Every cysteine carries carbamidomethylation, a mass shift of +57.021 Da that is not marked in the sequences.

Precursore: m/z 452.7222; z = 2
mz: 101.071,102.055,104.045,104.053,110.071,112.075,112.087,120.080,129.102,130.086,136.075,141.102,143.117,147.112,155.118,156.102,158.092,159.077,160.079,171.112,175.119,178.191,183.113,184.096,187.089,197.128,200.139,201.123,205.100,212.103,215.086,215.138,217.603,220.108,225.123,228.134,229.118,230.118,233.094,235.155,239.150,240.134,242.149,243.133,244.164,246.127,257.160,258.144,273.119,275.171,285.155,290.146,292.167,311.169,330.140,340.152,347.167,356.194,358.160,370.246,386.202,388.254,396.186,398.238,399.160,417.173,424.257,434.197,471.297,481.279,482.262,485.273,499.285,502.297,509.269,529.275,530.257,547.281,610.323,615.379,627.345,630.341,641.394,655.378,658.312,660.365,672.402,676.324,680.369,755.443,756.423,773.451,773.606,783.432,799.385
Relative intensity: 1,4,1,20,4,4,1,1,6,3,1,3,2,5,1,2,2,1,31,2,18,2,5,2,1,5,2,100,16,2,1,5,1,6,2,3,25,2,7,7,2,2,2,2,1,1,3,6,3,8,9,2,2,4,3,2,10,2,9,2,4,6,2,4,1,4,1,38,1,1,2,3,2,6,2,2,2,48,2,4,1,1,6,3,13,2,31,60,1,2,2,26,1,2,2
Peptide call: DLELSGDR
Certainty: 99%
Formula: C36H61N11O16 | Theoretical neutral mass: 903.4298 Da | Share of listed intensity explained: 55% | Backbone bonds with an ion: 6 of 7 | Order not fixed by the main ion series: D1-L2
Annotated peaks: imm(E) 102.055, imm(R-NH3) 112.087, y1-NH3 158.092, y1 175.119, a2 201.123, internal-LE-CO 215.138, y4 2+ 217.603, internal-LE-H2O 225.123, b2 229.118, internal-LSG-H2O 240.134, internal-LE 243.133, internal-LSG 258.144, y2-NH3 273.119, y2 290.146, y3-NH3 330.140, b3-H2O 340.152, y3 347.167, b3 358.160, y7-H2O 2+ 386.202, y4-NH3 417.173, y4 434.197, y5-H2O 529.275, y5-NH3 530.257, y5 547.281, y6-H2O 658.312, y6 676.324

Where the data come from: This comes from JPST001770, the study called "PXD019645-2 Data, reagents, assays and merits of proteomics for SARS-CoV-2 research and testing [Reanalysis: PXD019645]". Proteolysis: trypsin. Acquired on Orbitrap Fusion Lumos.